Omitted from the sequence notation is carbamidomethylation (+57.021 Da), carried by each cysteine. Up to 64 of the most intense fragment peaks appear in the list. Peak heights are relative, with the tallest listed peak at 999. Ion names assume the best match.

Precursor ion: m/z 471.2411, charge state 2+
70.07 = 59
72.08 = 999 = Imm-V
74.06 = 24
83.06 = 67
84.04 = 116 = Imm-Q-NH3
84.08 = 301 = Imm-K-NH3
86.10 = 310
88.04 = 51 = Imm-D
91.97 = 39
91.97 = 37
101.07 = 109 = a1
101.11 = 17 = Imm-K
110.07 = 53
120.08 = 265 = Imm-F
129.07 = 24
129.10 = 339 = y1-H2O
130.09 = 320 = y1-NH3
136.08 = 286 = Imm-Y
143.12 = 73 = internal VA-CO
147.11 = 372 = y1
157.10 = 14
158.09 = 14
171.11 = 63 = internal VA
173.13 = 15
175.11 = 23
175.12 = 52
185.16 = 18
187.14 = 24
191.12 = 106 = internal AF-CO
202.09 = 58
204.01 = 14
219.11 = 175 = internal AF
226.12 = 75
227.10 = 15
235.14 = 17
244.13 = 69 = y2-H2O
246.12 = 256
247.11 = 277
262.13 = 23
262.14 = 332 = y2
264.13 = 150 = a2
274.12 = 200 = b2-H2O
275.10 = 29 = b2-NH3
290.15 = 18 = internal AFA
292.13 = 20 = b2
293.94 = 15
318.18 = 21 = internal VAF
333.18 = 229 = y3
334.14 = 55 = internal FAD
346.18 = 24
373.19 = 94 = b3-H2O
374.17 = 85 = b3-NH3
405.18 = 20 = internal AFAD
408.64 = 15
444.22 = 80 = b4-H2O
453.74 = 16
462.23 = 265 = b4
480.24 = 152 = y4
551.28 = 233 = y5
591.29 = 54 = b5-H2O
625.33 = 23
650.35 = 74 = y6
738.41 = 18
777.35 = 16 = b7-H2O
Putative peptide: QYVAFADK
Match probability: 99%
PTMs: none
Formula: C44H64N10O13
Bond coverage: 6 of 7
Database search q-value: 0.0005
Observed mass: 940.468 Da

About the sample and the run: Proteolysis was carried out with trypsin. Fragmentation was carried out by HCD, with Q Exactive as the instrument.